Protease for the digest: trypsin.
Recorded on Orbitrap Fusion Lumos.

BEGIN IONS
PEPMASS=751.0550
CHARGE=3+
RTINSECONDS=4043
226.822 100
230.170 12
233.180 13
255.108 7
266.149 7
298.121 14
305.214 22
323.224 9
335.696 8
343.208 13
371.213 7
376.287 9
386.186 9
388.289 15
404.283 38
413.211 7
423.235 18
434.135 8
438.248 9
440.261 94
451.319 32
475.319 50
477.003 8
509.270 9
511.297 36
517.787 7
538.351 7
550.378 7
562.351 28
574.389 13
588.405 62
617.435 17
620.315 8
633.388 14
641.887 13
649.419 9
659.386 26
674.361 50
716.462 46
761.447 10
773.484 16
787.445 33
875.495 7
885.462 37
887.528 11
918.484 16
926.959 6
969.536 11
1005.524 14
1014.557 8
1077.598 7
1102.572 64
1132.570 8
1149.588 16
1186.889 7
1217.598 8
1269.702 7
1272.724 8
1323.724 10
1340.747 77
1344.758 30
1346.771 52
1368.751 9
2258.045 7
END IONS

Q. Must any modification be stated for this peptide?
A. Yes, the peptide has a TMTpro tag on the N-terminus and oxidation on M7.

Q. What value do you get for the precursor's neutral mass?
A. Neutral mass = 3 × (m/z − 1.00728) = 2250.143 Da.

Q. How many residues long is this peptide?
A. 18 residues in total.

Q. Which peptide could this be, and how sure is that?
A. (tmtpro)-VALQGNM(ox)DPSMLYAPPAR, probability 0.99

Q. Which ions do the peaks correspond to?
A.
343.208,y3 +PAR
440.261,y4 +P
511.297,y5 +A
674.361,y6 +Y
787.445,y7 +L
918.484,y8 +M
1005.524,y9 +S
1102.572,y10 +P
1217.598,y11 +D
404.283,b1 +(tmtpro)-V
475.319,b2 +A
588.405,b3 +L
716.462,b4 +Q
773.484,b5 +G
887.528,b6 +N
1149.588,b8 +M(ox)D
423.235,y4-NH3
1132.570,b8-NH3
376.287,a1
266.149,internal APP
413.211,internal LQGN
434.135,internal GNM(ox)D
305.214,tag ion

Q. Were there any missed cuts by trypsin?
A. No, none.

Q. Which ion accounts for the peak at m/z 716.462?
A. m/z 716.462 represents b4, namely the first 4 residues (VALQ), charge 1+.

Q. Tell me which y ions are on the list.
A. y3, y4, y5, y6, y7, y8, y9, y10 and y11.